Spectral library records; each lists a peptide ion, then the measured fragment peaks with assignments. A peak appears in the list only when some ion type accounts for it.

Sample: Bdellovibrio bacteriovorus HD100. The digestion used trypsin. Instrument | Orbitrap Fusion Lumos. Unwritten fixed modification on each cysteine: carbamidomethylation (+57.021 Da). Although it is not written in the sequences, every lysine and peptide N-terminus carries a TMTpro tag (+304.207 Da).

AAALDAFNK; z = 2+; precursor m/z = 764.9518
305.214	31	cleaved tag
348.255	14	a1
376.251	63	b1
419.294	5	a2
447.288	46	b2
451.319	39	y1
490.331	7	a3
518.324	63	b3
565.362	42	y2
631.408	37	b4
712.430	34	y3
746.435	100	b5
755.945	9	precursor-18(2+)
756.438	12	precursor-17(2+)
783.466	77	y4
817.472	46	b6
898.493	36	y5
936.547	11	a7
964.540	32	b7
1011.577	21	y6
1078.583	21	b8
1082.616	20	y7
1153.649	22	y8
Posterior probability: 99%

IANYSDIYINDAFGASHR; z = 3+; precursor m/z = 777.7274
136.075	37	Imm-Y
305.213	8	cleaved tag
390.304	6	a1
418.298	19	b1
489.336	12	b2
527.265	16	y5
603.375	44	b3
674.335	22	y6
745.373	25	y7
860.405	13	y8
968.498	100	b6
974.440	44	y9
1081.588	18	b7
1087.523	30	y10
1244.651	17	b8
1250.592	26	y11
Posterior probability: 99%

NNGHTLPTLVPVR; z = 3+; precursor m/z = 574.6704
110.071	24	Imm-H
294.182	6	TLP-18 internal
305.214	9	cleaved tag
312.192	8	TLP internal
354.214	13	y3-17
364.194	40	b4(2+)
371.240	13	y3
405.712	56	b5-18(2+)
414.718	35	b5(2+)
419.259	5	b1
462.254	9	b6-18(2+)
470.308	7	y4
533.302	7	b2
583.391	7	y5
590.321	52	b3
684.441	12	y6
716.396	6	b11-17(2+)
763.477	8	y7-18
781.492	100	y7
894.575	17	y8
995.622	20	y9
Posterior probability: 99%